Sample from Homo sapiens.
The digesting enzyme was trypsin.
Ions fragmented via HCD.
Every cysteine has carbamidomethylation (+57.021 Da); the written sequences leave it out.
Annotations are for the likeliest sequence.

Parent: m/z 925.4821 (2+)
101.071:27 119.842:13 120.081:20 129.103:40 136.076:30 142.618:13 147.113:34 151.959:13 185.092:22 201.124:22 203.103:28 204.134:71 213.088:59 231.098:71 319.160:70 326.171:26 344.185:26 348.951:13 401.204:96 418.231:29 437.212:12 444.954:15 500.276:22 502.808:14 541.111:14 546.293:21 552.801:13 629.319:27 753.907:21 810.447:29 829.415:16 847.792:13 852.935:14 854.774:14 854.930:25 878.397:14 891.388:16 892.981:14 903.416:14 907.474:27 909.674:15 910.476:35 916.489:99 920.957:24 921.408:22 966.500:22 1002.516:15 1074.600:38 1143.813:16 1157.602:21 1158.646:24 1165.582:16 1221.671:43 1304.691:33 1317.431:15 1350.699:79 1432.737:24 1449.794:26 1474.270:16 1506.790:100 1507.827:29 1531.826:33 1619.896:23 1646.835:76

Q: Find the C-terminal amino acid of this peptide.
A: K, that is, lysine.

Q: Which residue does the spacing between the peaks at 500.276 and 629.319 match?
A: For a gap of 129.043, the match is glutamate (E), with residue mass 129.043.

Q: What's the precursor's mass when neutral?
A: 1848.950 Da, which is the difference m/z − 1.00728 multiplied by 2.

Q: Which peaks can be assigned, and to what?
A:
- 1506.790: y14
- 916.489: prec-H2O^2
- 401.204: b4
- 1350.699: y12
- 1646.835: b15
- 204.134: y2
- 231.098: b2
- 319.160: y3
- 213.088: b2-H2O
- 1221.671: y11
- 129.103: y1-H2O
- 1074.600: y10
- 147.113: y1
- 1304.691: b12
- 1531.826: b14
- 418.231: y4
- 810.447: y15^2
- 203.103: a2
- 629.319: b6
- 101.071: imm(Q)
- 326.171: b3-H2O
- 344.185: b3
- 1449.794: y13
- 1432.737: b13
- 1619.896: y15
- 201.124: int(SI)
- 500.276: b5
- 546.293: y5
- 753.907: y14^2
- 120.081: imm(F)
- 829.415: b8-H2O
- 552.801: b10^2

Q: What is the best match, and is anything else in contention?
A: (+42.01)-STIGVEFATRSIQVDGK
Assignment confidence: 0.99